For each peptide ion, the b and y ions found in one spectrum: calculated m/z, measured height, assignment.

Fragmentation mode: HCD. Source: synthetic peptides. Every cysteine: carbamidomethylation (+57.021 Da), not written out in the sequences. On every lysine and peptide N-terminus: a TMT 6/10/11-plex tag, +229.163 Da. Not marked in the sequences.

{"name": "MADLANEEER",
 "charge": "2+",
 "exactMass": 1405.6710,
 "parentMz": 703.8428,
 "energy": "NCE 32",
 "mass_to_charge": [175.12, 304.16, 361.21, 432.25, 433.20, 547.27, 562.25, 660.36, 676.29, 731.40, 747.33, 845.44, 860.41, 974.48, 975.44, 1046.47, 1103.52, 1232.57],
 "intensity": [60, 70, 32, 17, 20, 100, 5, 34, 6, 38, 13, 24, 83, 27, 20, 32, 32, 20],
 "label": ["y1", "y2", "b1", "b2", "y3", "b3", "y4", "b4", "y5", "b5", "y6", "b6", "y7", "b7", "y8", "y9", "b8", "b9"]}

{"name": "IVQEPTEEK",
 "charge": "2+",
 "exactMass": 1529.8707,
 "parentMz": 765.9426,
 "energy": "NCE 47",
 "mass_to_charge": [343.25, 376.28, 442.32, 505.32, 570.38, 634.36, 699.42, 735.41, 796.48, 832.46, 961.50],
 "intensity": [100, 31, 49, 15, 28, 7, 10, 5, 1, 16, 2],
 "label": ["b1", "y1", "b2", "y2", "b3", "y3", "b4", "y4", "b5", "y5", "y6"]}

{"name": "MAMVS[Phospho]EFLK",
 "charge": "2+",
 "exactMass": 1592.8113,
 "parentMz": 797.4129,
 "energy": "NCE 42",
 "mass_to_charge": [361.21, 376.28, 432.25, 489.36, 563.29, 636.43, 662.36, 765.47],
 "intensity": [60, 90, 100, 31, 76, 26, 24, 10],
 "label": ["b1", "y1", "b2", "y2", "b3", "y3", "b4", "y4"]}

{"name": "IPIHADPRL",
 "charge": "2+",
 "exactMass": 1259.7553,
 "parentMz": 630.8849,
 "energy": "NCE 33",
 "mass_to_charge": [343.25, 385.26, 553.39, 565.34, 690.45, 761.49, 876.51, 918.52],
 "intensity": [16, 100, 2, 1, 2, 1, 49, 8],
 "label": ["b1", "y3", "b3", "b8 2+", "b4", "b5", "b6", "y8"]}

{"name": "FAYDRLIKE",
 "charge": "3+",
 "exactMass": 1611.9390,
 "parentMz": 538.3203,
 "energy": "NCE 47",
 "mass_to_charge": [148.06, 253.16, 377.24, 441.74, 444.30, 448.28, 505.32, 583.34, 611.34, 618.40, 618.86, 726.37, 731.49, 1002.61],
 "intensity": [6, 11, 65, 18, 23, 95, 96, 21, 49, 51, 9, 100, 40, 6],
 "label": ["y1", "y2 2+", "b1", "b5 2+", "y5 2+", "b2", "y2", "y7 2+", "b3", "y3", "y8 2+", "b4", "y4", "y6"]}

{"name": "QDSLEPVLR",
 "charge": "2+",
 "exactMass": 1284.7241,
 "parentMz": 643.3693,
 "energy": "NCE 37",
 "mass_to_charge": [175.12, 288.20, 358.23, 387.27, 473.26, 484.32, 560.29, 613.37, 673.37, 726.45, 802.41, 813.48, 899.47, 928.51, 998.54, 1111.62],
 "intensity": [62, 6, 17, 1, 42, 78, 26, 5, 33, 6, 100, 53, 13, 19, 22, 10],
 "label": ["y1", "y2", "b1", "y3", "b2", "y4", "b3", "y5", "b4", "y6", "b5", "y7", "b6", "y8", "b7", "b8"]}

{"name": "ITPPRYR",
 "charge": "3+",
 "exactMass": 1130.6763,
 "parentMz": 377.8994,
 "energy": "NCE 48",
 "mass_to_charge": [175.12, 296.17, 338.18, 343.25, 344.70, 395.22, 444.30, 591.34, 688.39, 789.44],
 "intensity": [73, 8, 27, 100, 14, 3, 40, 6, 4, 1],
 "label": ["y1", "y4 2+", "y2", "b1", "y5 2+", "y6 2+", "b2", "y4", "y5", "y6"]}

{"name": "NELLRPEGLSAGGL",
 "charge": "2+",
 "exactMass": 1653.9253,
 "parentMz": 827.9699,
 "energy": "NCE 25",
 "mass_to_charge": [132.10, 344.21, 404.21, 473.26, 541.31, 574.32, 586.34, 626.37, 669.88, 699.42, 705.40, 733.91, 762.42, 800.41, 855.52, 956.52, 1069.60, 1081.62, 1182.68, 1251.73, 1311.73, 1409.80],
 "intensity": [5, 11, 13, 43, 91, 17, 10, 23, 30, 15, 69, 55, 70, 100, 45, 28, 22, 30, 40, 10, 18, 11],
 "label": ["y1", "b1", "y5", "b2", "b7 2+", "y7", "b3", "b9 2+", "b10 2+", "b4", "b11 2+", "b12 2+", "b13 2+", "y9", "b5", "y10", "y11", "b7", "y12", "b9", "y13", "b11"]}